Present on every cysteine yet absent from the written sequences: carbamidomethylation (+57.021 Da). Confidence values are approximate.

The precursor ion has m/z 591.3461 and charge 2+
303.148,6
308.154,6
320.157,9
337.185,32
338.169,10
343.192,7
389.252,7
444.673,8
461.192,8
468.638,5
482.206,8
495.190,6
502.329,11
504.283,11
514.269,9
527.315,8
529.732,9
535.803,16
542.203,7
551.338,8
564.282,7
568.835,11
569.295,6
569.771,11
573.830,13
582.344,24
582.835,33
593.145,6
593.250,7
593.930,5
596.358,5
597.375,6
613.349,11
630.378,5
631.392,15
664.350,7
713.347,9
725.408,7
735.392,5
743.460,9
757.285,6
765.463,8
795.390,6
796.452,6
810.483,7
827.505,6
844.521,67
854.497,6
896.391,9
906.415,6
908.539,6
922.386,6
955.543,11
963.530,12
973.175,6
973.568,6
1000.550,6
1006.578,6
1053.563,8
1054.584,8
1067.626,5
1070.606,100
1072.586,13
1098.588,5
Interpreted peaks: none
ID: none found

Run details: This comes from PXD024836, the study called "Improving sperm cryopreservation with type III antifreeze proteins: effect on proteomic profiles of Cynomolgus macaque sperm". The sample: organism: Macaca fascicularis; material: sperm. For digestion, trypsin was used. Measurements were performed with timsTOF Pro as the instrument.